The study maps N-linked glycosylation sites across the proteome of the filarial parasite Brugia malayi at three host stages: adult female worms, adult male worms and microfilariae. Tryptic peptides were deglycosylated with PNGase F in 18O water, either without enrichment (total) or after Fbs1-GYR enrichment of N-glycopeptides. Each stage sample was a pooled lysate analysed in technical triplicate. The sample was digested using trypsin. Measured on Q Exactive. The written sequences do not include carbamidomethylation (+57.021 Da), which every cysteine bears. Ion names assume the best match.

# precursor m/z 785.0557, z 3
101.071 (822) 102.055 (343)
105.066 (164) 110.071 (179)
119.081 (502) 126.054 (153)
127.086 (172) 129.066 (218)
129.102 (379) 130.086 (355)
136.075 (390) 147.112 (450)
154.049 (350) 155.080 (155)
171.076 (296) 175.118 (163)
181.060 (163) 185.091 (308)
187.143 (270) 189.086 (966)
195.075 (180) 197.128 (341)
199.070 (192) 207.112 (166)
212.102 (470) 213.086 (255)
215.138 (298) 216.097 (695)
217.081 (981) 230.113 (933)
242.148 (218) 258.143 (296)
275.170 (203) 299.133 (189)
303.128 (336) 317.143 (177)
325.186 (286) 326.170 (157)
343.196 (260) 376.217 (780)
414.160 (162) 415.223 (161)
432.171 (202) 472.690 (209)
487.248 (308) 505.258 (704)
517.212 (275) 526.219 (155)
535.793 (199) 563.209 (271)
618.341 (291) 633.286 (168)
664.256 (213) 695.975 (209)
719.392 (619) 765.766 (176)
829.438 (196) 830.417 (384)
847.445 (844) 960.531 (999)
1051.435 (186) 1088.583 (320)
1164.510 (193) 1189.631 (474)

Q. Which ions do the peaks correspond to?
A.
y8: 960.531
b2: 217.081
a2: 189.086
TQ internal: 230.113
y7: 847.445
Imm-Q: 101.071
y3: 376.217
y4: 505.258
SQ internal: 216.097
y6: 719.392
y10: 1189.631
TQ-18 internal: 212.102
y1: 147.112
y7-17: 830.417
y1-18: 129.102
y1-17: 130.086
Imm-E: 102.055
LT-18 internal: 197.128
y9: 1088.583
y4-18: 487.248
LT internal: 215.138
y2-17: 258.143
y5: 618.341
LTQ-18 internal: 325.186
b5: 563.209
LT-28 internal: 187.143
LTQ internal: 343.196
QI internal: 242.148
b6: 664.256
y2: 275.170
b4: 432.171
y9-18^2: 535.793
y7-18: 829.438
b11: 1164.510
b2-18: 199.070
TNT-18 internal: 299.133
b10: 1051.435
TNT internal: 317.143
b4-18: 414.160
y7-18^2: 415.223

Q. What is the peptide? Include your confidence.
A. SESQMTNTTALTQIQTIETQK
ID confidence: firm

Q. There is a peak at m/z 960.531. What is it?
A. That's y8 at m/z 960.531, in other words the last 8 residues (IQTIETQK), charge 1+.